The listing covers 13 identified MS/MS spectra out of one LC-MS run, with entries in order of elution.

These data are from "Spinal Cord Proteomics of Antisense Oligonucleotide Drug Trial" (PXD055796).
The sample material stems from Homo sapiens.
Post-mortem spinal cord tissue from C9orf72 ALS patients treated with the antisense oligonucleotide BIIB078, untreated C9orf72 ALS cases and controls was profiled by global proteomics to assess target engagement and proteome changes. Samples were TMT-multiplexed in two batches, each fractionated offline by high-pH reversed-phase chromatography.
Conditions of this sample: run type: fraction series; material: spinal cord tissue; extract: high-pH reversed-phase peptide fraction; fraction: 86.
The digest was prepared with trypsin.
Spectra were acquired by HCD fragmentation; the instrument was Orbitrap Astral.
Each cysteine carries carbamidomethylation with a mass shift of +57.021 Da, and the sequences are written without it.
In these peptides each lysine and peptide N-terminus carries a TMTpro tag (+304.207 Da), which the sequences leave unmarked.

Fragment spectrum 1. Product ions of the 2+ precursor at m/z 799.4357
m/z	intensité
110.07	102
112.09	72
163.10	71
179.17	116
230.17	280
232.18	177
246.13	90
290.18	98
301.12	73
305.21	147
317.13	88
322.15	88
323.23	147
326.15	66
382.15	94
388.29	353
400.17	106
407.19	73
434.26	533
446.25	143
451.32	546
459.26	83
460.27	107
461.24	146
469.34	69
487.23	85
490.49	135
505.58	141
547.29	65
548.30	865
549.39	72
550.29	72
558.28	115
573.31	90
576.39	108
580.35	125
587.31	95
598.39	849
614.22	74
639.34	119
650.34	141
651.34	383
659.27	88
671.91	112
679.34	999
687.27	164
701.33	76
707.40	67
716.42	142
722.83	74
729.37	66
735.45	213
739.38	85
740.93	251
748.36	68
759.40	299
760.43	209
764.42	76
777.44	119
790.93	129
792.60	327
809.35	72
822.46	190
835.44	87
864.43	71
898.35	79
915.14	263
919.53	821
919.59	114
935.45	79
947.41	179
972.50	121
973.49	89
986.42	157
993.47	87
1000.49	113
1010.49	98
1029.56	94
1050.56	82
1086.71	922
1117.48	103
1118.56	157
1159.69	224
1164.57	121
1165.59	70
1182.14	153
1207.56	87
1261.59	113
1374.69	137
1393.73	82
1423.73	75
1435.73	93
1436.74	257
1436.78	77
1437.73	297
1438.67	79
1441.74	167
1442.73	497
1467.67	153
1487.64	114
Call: ENMPSHFK, probability 98%
Fragment assignments: 451.32 (y1), 598.39 (y2), 735.45 (y3), 919.53 (y5), 460.27 (y5 2+), 1050.56 (y6), 434.26 (b1), 548.30 (b2), 679.34 (b3), 1000.49 (b6), 651.34 (a3), 790.93 (prec-NH3 2+), 322.15 (int. PSH), 110.07 (imm. H), 305.21 (cleaved tag)

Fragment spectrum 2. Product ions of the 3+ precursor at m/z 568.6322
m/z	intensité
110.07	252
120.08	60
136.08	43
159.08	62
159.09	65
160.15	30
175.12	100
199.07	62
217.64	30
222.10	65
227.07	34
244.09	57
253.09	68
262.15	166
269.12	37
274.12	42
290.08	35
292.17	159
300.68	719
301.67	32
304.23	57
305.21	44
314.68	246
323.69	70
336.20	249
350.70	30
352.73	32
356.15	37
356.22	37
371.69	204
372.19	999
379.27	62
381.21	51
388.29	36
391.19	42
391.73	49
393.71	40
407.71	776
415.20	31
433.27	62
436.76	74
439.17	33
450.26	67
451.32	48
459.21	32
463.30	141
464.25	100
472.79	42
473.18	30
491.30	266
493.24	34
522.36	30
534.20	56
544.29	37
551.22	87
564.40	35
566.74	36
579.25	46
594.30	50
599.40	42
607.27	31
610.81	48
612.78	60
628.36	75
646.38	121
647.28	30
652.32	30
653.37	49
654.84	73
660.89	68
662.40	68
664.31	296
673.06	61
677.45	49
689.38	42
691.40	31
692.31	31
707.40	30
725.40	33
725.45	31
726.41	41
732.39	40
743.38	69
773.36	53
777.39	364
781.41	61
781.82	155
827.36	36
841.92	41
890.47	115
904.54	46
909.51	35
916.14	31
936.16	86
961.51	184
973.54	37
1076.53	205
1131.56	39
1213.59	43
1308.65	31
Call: WHDALLLCESR, probability 99%
Fragment assignments: 175.12 (y1), 262.15 (y2), 391.19 (y3), 551.22 (y4), 664.31 (y5), 777.39 (y6), 890.47 (y7), 961.51 (y8), 1076.53 (y9), 1213.59 (y10), 491.30 (b1), 628.36 (b2), 314.68 (b2 2+), 743.38 (b3), 372.19 (b3 2+), 407.71 (b4 2+), 464.25 (b5 2+), 534.20 (y4-NH3), 647.28 (y5-NH3), 463.30 (a1), 253.09 (int. HD), 274.12 (int. LC), 290.08 (int. CE), 110.07 (imm. H), 159.09 (imm. W), 305.21 (cleaved tag)

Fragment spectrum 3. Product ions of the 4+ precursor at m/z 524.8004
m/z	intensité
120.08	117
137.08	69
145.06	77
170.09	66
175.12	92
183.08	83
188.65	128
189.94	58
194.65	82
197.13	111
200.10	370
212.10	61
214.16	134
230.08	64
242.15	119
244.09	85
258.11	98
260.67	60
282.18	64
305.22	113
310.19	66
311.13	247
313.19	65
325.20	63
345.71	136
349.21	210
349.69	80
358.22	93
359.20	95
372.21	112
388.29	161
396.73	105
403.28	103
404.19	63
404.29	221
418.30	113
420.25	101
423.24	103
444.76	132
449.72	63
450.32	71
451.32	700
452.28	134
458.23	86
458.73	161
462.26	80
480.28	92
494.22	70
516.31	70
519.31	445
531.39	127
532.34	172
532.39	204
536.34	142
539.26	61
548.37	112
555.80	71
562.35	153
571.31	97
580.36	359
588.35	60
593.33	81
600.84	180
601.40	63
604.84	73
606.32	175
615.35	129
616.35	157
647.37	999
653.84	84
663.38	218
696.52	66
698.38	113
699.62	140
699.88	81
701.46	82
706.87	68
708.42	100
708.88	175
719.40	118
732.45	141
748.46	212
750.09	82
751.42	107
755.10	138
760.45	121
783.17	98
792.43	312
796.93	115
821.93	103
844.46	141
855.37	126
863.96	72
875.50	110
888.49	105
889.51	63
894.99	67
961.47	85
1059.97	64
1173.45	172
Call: VDQLQAQLSTQEK, probability 99%
Fragment assignments: 451.32 (y1), 580.36 (y2), 708.42 (y3), 604.84 (y8 2+), 404.29 (b1), 519.31 (b2), 647.37 (b3), 760.45 (b4), 562.35 (y2-H2O), 345.71 (y3-H2O 2+), 313.19 (int. LQA)

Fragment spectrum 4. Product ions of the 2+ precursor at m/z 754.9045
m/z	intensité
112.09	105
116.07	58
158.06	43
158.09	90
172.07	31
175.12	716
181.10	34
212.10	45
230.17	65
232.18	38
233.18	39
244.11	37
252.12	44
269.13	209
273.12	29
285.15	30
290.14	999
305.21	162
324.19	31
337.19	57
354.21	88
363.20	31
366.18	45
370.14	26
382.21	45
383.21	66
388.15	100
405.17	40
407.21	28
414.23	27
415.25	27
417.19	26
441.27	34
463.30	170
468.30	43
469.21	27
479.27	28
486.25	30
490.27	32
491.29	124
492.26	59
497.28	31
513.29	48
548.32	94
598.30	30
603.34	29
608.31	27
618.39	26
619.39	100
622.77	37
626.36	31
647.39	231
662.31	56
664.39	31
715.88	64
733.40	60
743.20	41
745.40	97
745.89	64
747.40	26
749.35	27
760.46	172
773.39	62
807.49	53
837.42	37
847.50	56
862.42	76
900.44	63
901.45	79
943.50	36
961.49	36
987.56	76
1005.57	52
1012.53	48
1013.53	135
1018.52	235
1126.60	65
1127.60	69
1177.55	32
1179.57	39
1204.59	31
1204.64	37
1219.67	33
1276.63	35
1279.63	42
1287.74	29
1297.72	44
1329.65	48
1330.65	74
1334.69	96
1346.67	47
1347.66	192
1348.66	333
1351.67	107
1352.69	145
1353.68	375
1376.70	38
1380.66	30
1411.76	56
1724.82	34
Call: WGVISASVDDR, probability 99%
Fragment assignments: 175.12 (y1), 290.14 (y2), 405.17 (y3), 662.31 (y6), 749.35 (y7), 862.42 (y8), 961.49 (y9), 1018.52 (y10), 491.29 (b1), 548.32 (b2), 647.39 (b3), 760.46 (b4), 847.50 (b5), 1005.57 (b7), 1219.67 (b9), 1334.69 (b10), 158.09 (y1-NH3), 273.12 (y2-NH3), 388.15 (y3-NH3), 943.50 (y9-H2O), 987.56 (b7-H2O), 463.30 (a1), 619.39 (a3), 745.89 (prec-H2O 2+), 112.09 (imm. R-NH3), 305.21 (cleaved tag)

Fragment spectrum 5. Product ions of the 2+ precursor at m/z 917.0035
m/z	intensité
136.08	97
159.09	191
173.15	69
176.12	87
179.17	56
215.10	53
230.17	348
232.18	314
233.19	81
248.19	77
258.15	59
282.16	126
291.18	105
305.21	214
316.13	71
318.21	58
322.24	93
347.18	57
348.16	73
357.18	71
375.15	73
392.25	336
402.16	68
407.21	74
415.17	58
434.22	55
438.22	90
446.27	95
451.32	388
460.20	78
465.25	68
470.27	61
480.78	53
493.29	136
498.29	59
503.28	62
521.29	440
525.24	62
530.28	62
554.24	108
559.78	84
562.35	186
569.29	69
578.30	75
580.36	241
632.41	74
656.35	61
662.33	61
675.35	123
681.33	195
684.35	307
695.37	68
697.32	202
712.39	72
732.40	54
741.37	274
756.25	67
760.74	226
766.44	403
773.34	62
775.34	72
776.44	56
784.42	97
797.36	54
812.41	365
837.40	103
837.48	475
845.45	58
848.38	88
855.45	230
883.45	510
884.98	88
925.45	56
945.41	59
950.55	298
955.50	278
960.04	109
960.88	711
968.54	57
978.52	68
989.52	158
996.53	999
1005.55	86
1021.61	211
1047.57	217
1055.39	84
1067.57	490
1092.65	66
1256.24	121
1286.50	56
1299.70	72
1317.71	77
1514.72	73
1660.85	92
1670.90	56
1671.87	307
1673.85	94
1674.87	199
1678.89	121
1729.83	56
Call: SEYGAALAWEK, probability 99%
Fragment assignments: 451.32 (y1), 580.36 (y2), 766.44 (y3), 837.48 (y4), 950.55 (y5), 1021.61 (y6), 392.25 (b1), 521.29 (b2), 684.35 (b3), 741.37 (b4), 812.41 (b5), 883.45 (b6), 996.53 (b7), 1067.57 (b8), 562.35 (y2-H2O), 503.28 (b2-H2O), 978.52 (b7-H2O), 493.29 (a2), 656.35 (a3), 855.45 (a6), 968.54 (a7), 136.08 (imm. Y), 159.09 (imm. W), 305.21 (cleaved tag)

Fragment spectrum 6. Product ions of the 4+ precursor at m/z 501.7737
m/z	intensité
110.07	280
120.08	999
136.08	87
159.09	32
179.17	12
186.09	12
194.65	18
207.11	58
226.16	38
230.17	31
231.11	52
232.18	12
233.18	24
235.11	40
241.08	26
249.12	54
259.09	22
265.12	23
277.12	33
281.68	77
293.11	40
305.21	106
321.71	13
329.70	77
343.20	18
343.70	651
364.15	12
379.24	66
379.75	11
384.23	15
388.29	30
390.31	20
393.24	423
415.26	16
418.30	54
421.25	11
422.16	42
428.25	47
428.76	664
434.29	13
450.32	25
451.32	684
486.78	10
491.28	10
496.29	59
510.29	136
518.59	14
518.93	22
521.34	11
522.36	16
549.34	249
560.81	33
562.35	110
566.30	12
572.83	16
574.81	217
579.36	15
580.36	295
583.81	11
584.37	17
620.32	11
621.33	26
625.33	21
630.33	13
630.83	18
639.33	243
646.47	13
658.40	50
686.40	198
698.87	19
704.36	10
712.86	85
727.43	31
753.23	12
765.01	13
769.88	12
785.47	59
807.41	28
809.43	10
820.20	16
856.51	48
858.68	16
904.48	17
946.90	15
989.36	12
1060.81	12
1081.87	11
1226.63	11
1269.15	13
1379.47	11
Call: LMHVAYEEFEK, probability 99%
Fragment assignments: 451.32 (y1), 226.16 (y1 2+), 580.36 (y2), 727.43 (y3), 418.30 (b1), 549.34 (b2), 686.40 (b3), 343.70 (b3 2+), 785.47 (b4), 393.24 (b4 2+), 856.51 (b5), 428.76 (b5 2+), 510.29 (b6 2+), 574.81 (b7 2+), 639.33 (b8 2+), 712.86 (b9 2+), 434.29 (y1-NH3), 562.35 (y2-H2O), 281.68 (y2-H2O 2+), 384.23 (b4-H2O 2+), 630.33 (b8-H2O 2+), 390.31 (a1), 521.34 (a2), 658.40 (a3), 207.11 (int. AY-CO), 235.11 (int. AY), 241.08 (int. EE-H2O), 249.12 (int. EF-CO), 259.09 (int. EE), 265.12 (int. YE-CO), 277.12 (int. EF), 293.11 (int. YE), 364.15 (int. AYE), 422.16 (int. YEE), 110.07 (imm. H), 120.08 (imm. F), 136.08 (imm. Y), 305.21 (cleaved tag), 630.83 (b8-H2O 2+ isotope)

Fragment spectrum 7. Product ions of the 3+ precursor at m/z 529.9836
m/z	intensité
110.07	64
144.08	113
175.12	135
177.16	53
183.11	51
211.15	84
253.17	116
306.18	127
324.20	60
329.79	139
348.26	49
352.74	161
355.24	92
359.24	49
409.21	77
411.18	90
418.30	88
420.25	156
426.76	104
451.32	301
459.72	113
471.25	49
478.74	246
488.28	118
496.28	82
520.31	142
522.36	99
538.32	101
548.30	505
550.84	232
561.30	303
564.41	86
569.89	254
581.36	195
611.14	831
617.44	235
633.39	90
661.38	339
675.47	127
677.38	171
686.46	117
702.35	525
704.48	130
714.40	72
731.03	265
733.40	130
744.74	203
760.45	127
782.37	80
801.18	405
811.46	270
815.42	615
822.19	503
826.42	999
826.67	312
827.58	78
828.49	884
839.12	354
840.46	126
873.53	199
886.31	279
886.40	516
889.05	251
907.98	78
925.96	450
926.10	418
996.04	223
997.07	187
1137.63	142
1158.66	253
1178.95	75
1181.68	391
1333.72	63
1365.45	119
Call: DQLVLNIEALR, probability 99%
Fragment assignments: 175.12 (y1), 359.24 (y3), 488.28 (y4), 828.49 (y7), 661.38 (b3), 760.45 (b4), 873.53 (b5), 471.25 (y4-NH3), 811.46 (y7-NH3), 520.31 (a2)

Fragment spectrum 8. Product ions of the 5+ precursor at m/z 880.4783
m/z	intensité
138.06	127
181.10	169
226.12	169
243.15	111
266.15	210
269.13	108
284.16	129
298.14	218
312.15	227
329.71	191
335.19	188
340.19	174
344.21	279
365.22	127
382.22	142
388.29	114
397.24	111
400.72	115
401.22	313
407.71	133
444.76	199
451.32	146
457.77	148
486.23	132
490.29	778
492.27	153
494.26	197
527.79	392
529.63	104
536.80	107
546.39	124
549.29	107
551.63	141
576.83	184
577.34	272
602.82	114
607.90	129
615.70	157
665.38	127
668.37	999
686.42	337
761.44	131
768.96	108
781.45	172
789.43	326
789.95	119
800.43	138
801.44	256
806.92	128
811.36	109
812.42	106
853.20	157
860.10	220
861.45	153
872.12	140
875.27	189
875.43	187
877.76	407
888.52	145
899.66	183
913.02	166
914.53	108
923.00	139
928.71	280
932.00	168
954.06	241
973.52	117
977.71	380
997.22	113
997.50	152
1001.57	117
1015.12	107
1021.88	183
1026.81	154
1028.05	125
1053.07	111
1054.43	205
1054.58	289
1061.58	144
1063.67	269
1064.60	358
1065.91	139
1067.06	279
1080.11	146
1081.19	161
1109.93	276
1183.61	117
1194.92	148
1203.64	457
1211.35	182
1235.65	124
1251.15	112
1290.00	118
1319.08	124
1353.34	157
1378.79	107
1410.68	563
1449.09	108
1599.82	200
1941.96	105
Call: GQPVDLSAMPPAPEDLKPQQASQAPTAPSVIPPAVER, probability 90%
Fragment assignments: 668.37 (y6), 781.45 (y7), 1064.60 (y10), 1065.91 (y28 3+), 490.29 (b2), 686.42 (b4), 801.44 (b5), 914.53 (b6), 1001.57 (b7), 1203.64 (b9), 1054.58 (b8-H2O), 266.15 (int. PPA), 284.16 (int. PSV), 298.14 (int. APE), 312.15 (int. PVD), 365.22 (int. PPAV), 397.24 (int. PSVI), 494.26 (int. PPAVE)

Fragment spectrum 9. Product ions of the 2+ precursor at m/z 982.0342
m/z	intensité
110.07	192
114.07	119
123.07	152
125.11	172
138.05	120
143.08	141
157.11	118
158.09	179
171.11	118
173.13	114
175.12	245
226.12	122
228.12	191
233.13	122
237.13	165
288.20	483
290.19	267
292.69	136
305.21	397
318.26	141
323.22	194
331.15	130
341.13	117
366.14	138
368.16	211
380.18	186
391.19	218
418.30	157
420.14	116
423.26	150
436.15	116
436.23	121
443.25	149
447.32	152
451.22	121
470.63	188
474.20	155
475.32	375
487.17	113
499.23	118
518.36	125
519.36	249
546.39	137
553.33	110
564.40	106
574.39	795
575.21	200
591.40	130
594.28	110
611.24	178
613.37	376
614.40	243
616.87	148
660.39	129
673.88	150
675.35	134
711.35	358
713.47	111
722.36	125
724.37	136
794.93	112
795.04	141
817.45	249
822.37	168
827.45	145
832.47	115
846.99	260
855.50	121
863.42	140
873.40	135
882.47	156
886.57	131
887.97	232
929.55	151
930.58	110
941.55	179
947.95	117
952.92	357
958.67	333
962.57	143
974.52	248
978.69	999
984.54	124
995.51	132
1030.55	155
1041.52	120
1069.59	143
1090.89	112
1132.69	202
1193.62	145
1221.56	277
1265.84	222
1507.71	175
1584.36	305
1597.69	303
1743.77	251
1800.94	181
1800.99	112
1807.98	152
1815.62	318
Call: GLVPCNYLEPVELR, probability 90%
Fragment assignments: 175.12 (y1), 288.20 (y2), 613.37 (y5), 855.50 (y7), 475.32 (b2), 574.39 (b3), 157.11 (y1-H2O), 158.09 (y1-NH3), 447.32 (a2), 546.39 (a3), 305.21 (cleaved tag)

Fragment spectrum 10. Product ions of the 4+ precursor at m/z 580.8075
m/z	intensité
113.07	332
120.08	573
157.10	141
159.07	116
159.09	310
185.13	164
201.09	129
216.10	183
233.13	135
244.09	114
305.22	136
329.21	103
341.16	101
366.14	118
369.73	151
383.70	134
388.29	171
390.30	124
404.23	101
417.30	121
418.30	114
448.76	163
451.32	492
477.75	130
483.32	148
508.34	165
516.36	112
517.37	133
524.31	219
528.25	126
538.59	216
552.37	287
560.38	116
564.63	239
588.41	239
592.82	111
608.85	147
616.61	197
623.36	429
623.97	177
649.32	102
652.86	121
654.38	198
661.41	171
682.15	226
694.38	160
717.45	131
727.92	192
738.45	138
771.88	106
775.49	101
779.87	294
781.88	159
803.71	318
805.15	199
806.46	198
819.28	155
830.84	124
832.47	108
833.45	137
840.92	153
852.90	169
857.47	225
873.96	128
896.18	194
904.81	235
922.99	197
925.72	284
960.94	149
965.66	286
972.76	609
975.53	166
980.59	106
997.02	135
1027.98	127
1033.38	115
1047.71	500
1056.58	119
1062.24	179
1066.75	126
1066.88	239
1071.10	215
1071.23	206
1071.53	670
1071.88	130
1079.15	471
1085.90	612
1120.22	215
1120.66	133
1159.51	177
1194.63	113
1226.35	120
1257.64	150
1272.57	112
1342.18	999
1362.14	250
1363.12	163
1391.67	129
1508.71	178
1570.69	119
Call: LVAEDLSQDCFWTK, probability 90%
Fragment assignments: 451.32 (y1), 552.37 (y2), 738.45 (y3), 369.73 (y3 2+), 418.30 (b1), 517.37 (b2), 588.41 (b3), 717.45 (b4), 832.47 (b5), 390.30 (a1), 120.08 (imm. F), 159.09 (imm. W), 305.22 (cleaved tag)

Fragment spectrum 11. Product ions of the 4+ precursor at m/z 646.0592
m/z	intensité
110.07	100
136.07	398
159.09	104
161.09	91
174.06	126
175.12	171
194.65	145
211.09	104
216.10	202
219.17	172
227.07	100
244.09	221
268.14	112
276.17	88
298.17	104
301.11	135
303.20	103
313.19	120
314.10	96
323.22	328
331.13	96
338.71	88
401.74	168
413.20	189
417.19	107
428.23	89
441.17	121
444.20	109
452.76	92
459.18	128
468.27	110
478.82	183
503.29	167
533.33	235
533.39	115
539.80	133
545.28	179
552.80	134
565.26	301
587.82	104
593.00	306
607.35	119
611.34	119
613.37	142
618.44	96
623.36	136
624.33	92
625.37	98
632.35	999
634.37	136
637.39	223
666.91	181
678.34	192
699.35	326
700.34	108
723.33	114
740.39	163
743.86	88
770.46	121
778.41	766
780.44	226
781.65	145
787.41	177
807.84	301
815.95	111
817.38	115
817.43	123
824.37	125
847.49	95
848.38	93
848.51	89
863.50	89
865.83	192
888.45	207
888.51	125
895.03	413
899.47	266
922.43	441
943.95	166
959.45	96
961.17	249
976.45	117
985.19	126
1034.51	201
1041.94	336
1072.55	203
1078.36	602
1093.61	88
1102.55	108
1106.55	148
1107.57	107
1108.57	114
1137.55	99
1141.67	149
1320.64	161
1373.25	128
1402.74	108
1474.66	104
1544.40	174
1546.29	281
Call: YCAYNIGDQSAINELMQMR, probability 90%
Fragment assignments: 175.12 (y1), 565.26 (y4), 678.34 (y5), 1034.51 (y8), 1320.64 (y11), 468.27 (b1), 699.35 (b3), 976.45 (b5), 417.19 (y3-NH3), 136.07 (imm. Y)

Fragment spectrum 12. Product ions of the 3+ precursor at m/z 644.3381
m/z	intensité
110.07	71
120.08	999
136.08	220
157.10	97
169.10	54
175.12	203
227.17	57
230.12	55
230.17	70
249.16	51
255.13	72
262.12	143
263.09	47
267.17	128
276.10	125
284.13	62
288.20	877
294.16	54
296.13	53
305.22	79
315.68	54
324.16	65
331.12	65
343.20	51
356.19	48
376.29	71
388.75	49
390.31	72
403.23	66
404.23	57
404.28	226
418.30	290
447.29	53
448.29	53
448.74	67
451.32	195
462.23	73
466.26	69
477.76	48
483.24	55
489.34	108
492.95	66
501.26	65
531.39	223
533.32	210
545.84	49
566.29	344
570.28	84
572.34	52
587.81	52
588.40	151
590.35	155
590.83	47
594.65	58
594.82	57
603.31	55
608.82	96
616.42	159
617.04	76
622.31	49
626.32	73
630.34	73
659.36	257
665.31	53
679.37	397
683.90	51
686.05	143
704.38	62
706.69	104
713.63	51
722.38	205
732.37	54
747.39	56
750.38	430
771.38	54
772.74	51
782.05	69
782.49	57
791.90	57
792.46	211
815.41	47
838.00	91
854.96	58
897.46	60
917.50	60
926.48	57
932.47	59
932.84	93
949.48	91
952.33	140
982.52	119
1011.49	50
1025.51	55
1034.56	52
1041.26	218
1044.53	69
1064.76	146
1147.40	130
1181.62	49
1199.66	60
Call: VEGCFNQLLYDIR, probability 99%
Fragment assignments: 175.12 (y1), 288.20 (y2), 403.23 (y3), 566.29 (y4), 679.37 (y5), 792.46 (y6), 1034.56 (y8), 1181.62 (y9), 404.28 (b1), 533.32 (b2), 590.35 (b3), 750.38 (b4), 897.46 (b5), 1011.49 (b6), 572.34 (b3-H2O), 732.37 (b4-H2O), 376.29 (a1), 722.38 (a4), 227.17 (int. LL), 262.12 (int. FN), 356.19 (int. NQL), 120.08 (imm. F), 136.08 (imm. Y), 305.22 (cleaved tag)

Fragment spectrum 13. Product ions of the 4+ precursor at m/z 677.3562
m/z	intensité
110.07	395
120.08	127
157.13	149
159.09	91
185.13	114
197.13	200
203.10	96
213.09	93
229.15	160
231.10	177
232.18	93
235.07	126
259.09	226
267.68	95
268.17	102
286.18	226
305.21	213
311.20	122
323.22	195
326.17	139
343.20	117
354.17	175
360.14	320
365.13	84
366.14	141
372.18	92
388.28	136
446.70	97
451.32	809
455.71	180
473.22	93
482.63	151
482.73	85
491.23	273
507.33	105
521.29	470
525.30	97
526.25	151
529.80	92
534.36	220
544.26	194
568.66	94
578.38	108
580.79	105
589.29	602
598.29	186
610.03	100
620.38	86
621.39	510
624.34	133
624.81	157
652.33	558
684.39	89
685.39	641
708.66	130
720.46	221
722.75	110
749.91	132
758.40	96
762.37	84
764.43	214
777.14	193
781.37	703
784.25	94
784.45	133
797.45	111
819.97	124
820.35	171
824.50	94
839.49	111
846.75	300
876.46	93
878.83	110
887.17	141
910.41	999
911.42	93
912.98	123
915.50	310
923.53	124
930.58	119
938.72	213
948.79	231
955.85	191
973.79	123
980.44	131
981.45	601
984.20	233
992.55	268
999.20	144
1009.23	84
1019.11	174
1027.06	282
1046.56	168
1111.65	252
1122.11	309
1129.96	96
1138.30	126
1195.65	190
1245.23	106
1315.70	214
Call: SEMEEALTAITEELAVSM[Oxidation]K, probability 90%
Fragment assignments: 451.32 (y1), 685.39 (y3), 343.20 (y3 2+), 784.45 (y4), 521.29 (b2), 652.33 (b3), 781.37 (b4), 910.41 (b5), 981.45 (b6), 534.36 (y2-CH4SO), 720.46 (y4-CH4SO), 354.17 (int. EEL-H2O), 360.14 (int. TEE), 372.18 (int. EEL), 473.22 (int. ITEE), 305.21 (cleaved tag)